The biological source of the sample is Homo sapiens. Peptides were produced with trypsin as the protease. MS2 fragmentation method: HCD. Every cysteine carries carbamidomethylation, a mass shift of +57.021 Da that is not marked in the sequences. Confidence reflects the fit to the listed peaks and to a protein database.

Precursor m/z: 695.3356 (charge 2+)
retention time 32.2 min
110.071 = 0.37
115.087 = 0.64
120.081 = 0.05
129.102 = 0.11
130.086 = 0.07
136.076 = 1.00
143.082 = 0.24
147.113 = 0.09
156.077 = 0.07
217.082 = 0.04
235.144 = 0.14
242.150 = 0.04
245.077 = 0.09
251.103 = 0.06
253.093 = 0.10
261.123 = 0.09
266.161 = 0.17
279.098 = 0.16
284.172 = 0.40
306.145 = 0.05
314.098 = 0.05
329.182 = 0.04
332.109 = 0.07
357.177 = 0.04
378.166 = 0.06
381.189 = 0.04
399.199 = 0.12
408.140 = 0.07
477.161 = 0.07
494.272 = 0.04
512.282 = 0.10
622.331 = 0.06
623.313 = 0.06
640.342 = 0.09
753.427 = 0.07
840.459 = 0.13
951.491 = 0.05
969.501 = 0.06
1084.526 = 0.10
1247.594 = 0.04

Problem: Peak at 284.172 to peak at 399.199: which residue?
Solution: The spacing comes out at 115.027. That corresponds to aspartate (D), residue mass 115.027.

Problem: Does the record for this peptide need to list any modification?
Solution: Yes, carbamylation on the N-terminus.

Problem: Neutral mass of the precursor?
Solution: It comes to 1388.657 Da, via (m/z − 1.00728) × 2.

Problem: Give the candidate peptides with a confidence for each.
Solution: (+43.01)-VYDESIQLDHK
ID confidence: confident, 99%
Alternatives: none

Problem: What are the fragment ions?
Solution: 136.08 -> imm(Y), 115.09 -> a(1), 284.17 -> y(2), 110.07 -> imm(H), 143.08 -> b(1), 266.16 -> y(2)-H2O, 279.10 -> internal YD, 840.46 -> y(7), 399.20 -> y(3), 129.10 -> y(1)-H2O, 1084.53 -> y(9), 253.09 -> internal DH, 512.28 -> y(4), 245.08 -> internal DE, 147.11 -> y(1), 640.34 -> y(5), 408.14 -> internal YDE, 753.43 -> y(6), 130.09 -> y(1)-NH3, 332.11 -> internal DES, 251.10 -> internal YD-CO, 622.33 -> y(5)-H2O, 623.31 -> y(5)-NH3, 969.50 -> y(8), 314.10 -> internal DES-H2O, 306.15 -> b(2), 951.49 -> y(8)-H2O, 217.08 -> internal ES, 381.19 -> y(3)-H2O, 1247.59 -> y(10), 494.27 -> y(4)-H2O, 242.15 -> internal IQ, 329.18 -> internal SIQ, 357.18 -> internal QLD

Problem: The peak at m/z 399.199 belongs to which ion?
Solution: The m/z 399.199 peak is y(3), meaning the last 3 residues (DHK), charge 1+.